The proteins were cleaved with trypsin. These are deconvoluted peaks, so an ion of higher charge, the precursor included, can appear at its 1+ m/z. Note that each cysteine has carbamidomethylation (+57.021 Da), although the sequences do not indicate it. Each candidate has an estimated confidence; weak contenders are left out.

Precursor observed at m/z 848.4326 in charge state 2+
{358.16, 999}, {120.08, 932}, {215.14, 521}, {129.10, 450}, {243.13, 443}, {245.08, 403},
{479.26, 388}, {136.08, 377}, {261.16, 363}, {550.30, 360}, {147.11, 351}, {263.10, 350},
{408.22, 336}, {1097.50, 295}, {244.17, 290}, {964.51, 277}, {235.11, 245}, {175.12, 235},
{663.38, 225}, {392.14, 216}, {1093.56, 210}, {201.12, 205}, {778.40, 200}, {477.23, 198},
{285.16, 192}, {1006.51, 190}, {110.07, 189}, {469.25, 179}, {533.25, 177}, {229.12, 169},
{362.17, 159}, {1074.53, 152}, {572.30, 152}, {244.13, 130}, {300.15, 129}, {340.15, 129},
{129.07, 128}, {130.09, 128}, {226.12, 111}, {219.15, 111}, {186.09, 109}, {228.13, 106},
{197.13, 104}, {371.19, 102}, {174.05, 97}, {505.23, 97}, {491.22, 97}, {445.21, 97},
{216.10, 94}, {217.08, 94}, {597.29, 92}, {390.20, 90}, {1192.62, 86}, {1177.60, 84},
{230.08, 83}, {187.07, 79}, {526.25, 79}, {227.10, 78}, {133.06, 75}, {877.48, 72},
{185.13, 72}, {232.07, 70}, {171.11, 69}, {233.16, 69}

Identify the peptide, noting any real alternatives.
IEDFVQSVDIAAFNK, probability 99%

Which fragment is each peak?
Imm-F = 120.08, y1-H2O = 129.10, y1-NH3 = 130.09, y1 = 147.11, int. IA = 185.13, int. DI-CO = 201.12, a2 = 215.14, int. QS = 216.10, int. ED-CO = 217.08, int. VQ = 228.13, int. DI = 229.12, int. DF-CO = 235.11, b2 = 243.13, y2-NH3 = 244.13, int. ED = 245.08, y2 = 261.16, int. DF = 263.10, int. DIA = 300.15, b3-H2O = 340.15, b3 = 358.16, int. DFV = 362.17, int. DIAA = 371.19, int. EDF = 392.14, y3 = 408.22, a4 = 477.23, y4 = 479.26, int. EDFV = 491.22, b4 = 505.23, y5 = 550.30, y6 = 663.38, y7 = 778.40, y8 = 877.48, y9 = 964.51